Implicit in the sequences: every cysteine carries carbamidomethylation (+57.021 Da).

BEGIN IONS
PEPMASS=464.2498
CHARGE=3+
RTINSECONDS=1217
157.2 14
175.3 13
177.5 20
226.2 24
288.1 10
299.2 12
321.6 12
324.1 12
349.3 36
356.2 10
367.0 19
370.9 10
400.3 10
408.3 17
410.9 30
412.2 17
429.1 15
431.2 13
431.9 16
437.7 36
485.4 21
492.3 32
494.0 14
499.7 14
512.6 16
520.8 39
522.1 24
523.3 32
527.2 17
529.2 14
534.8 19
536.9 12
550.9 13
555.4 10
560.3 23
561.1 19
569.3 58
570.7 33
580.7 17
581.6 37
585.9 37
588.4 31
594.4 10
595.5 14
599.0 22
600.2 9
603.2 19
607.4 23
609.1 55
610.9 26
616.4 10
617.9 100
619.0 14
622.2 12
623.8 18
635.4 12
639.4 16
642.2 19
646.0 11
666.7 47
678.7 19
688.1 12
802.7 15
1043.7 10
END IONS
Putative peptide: RPPGFSPFRSSR, 0.99
Modified residues: none; Chemical formula: C62H95N21O16; Precursor mass error: +0.7 ppm; Cleavages seen: 8 of 11; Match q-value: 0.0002; Protein match: Kininogen-1 (KNG1, P01042)
Fragment ions: y(3) = 349.3, y(8)++ = 492.3, y(9)++ = 520.8, y(10)++ = 569.3, y(11)++ = 617.9, b(4) = 408.3, b(5) = 555.4, b(6) = 642.2, b(6)++ = 321.6, b(9)++ = 522.1, b(11)++ = 609.1, y(5)-NH3 = 635.4, a(2) = 226.2, y(3)++ or y(1) = 175.3

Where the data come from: Source organism: Homo sapiens. Plasma proteomics of human participants challenged with wild-type toxigenic or toxin-negative Salmonella Typhi, compared with uninfected baseline samples. The study asks which host proteins are released in response to typhoid toxin during bacteraemia. Sample details: material: blood plasma, immunodepleted of 14 abundant proteins. For digestion, trypsin was used. Tandem mass spectra were obtained on LTQ Orbitrap Elite by means of CID fragmentation. The fragment scans are low resolution (about ±0.5 m/z).